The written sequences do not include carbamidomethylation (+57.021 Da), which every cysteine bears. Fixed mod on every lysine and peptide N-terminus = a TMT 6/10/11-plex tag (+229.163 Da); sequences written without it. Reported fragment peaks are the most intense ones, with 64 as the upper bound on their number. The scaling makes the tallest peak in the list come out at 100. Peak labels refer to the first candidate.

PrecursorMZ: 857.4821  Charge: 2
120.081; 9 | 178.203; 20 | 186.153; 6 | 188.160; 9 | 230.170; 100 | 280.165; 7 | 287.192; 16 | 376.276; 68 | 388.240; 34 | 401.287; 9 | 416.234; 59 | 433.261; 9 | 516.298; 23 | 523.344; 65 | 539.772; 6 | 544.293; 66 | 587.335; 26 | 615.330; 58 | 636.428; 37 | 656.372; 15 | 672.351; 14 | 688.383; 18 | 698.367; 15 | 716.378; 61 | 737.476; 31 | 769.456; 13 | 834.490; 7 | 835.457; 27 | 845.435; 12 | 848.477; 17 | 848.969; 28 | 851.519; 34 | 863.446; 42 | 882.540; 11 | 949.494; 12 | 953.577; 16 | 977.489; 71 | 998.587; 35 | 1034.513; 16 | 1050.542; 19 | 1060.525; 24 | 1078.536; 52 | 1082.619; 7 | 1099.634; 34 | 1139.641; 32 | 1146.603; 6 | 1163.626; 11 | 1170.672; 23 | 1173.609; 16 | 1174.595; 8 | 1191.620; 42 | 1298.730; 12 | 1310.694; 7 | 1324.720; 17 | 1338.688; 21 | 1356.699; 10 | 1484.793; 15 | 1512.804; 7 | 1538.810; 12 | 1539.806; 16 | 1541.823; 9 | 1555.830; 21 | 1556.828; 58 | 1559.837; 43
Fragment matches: 376.276 y_1 +K, 523.344 y_2 +F, 636.428 y_3 +L, 737.476 y_4 +T, 851.519 y_5 +N, 998.587 y_6 +F, 1099.634 y_7 +T, 1170.672 y_8 +A, 1298.730 y_9 +Q, 287.192 b_1 +G, 416.234 b_2 +E, 544.293 b_3 +Q, 615.330 b_4 +A, 716.378 b_5 +T, 863.446 b_6 +F, 977.489 b_7 +N, 1078.536 b_8 +T, 1191.620 b_9 +L, 1338.688 b_10 +F, 834.490 y_5-NH3, 698.367 b_5-H2O, 845.435 b_6-H2O, 1060.525 b_8-H2O, 1173.609 b_9-H2O, 1174.595 b_9-NH3, 388.240 a_2, 516.298 a_3, 587.335 a_4, 688.383 a_5, 949.494 a_7, 1050.542 a_8, 1163.626 a_9, 1310.694 a_10, 848.477 precursor-H2O++, 848.969 precursor-NH3++, 120.081 Imm-F, 230.170 intact tag
Sequence: GEQATFNTLFK (firm)
Modifications: only the fixed ones
Molecular formula: C73[13C]8H126N16[15N]2O22
Calculated monoisotopic mass: 1712.9503 Da
Error: -0.4 ppm
Bond coverage: 10 of 10
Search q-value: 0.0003
Neutral mass: 1712.950 Da

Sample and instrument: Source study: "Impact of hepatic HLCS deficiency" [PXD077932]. Source species: Mus musculus. Sample details: run type: fraction series; material: liver; genotype: Hlcs floxed; time: 24 h fasted; tmt mix: eGFP-injected control and iCre-injected Hlcs liver knockout; fraction: 8. The protease here was trypsin. The instrument was Orbitrap Fusion Lumos, and the fragmentation method was HCD.